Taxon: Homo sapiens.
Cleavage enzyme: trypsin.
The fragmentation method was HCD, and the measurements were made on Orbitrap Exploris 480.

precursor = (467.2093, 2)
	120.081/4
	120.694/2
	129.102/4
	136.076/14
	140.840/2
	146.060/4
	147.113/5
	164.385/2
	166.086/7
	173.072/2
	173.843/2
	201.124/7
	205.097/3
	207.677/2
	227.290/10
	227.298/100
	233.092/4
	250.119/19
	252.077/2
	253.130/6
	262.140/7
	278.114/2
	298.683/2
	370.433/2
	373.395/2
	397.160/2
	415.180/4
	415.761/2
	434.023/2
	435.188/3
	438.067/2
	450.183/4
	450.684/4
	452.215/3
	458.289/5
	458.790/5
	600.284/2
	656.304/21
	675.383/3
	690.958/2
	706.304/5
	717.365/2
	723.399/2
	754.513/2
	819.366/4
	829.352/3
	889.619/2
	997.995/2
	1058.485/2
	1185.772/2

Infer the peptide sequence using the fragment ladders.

The uncharged mass of the precursor at m/z 467.2093 (2+) is 932.404 Da.

Starting from water plus a proton (19.018), the y series reads from the C-terminus:
y1 147.113: +128.095 = K
y2 262.140: +115.027 = D
y3 452.215: +190.075 = W(+3.99)
y5 656.304: +204.089 = a mass that would fit F + G
y6 819.366: +163.062 = Y
MH+ - last y ion: 114.05 = N

The steps fix NY(204.089 Da)W[+3.9949]DK, where a mass stands for residues that they leave open.

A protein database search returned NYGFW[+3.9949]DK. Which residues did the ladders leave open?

Gap 204.089 -> GF (204.090)
The peptide's calculated mass is 932.403 Da.

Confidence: 0.90
Explained peaks:
| m/z | ion |
|---|---|
| 656.304 | y5 |
| 250.119 | a2 |
| 136.076 | imm(Y) |
| 262.140 | y2 |
| 147.113 | y1 |
| 819.366 | y6 |
| 129.102 | y1-H2O |
| 120.081 | imm(F) |
| 435.188 | y3-NH3 |
| 452.215 | y3 |
| 278.114 | b2 |